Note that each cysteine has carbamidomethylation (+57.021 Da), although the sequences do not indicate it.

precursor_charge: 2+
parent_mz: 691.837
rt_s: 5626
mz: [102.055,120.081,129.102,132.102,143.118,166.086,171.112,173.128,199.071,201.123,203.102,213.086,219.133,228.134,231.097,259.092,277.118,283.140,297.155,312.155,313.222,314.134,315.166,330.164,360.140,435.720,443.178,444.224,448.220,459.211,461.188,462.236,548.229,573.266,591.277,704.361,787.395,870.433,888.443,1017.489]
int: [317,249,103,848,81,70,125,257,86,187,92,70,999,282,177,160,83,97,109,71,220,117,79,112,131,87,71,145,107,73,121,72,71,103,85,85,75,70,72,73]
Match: IGGLSFETTEESL
Probability correct: 90%
Other contenders: -
Modified residues: none
Calculated monoisotopic mass: 1381.6613 Da
Share of listed intensity explained: 70%
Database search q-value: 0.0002
Source protein: Heterogeneous nuclear ribonucleoproteins A2/B1 (HNRNPA2B1, P22626)
Residues: 25-37
Species: Homo sapiens
Precursor neutral mass: 1381.659 Da
Stretches of unproven order: I1-G2, L4-E7, T8-E11
Fragment annotation: imm E = 102.06 | imm F = 120.08 | y1 = 132.10 | a2 = 143.12 | b2 = 171.11 | y2-H2O = 201.12 | internal TT = 203.10 | internal ET-H2O = 213.09 | y2 = 219.13 | b3 = 228.13 | internal ET = 231.10 | internal EE = 259.09 | internal FE = 277.12 | internal GGLS = 315.17 | y3-H2O = 330.16 | internal TEE = 360.14 | y4-H2O = 459.21 | internal ETTE = 461.19 | b7 = 704.36 | b8-H2O = 787.40 | b9-H2O = 888.44 | b10-H2O = 1017.49

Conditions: The sample was sourced from Homo sapiens. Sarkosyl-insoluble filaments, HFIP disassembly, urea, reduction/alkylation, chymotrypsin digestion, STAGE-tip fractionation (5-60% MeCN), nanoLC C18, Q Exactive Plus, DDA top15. Conditions of this sample: material: prefrontal cortex, sarkosyl-insoluble filament extract; clinical group: FTLD-TDP type C; extract: sarkosyl-insoluble, chymotrypsin digest; fraction: 1. Cleaved with chymotrypsin. Acquisition: HCD on Q Exactive Plus.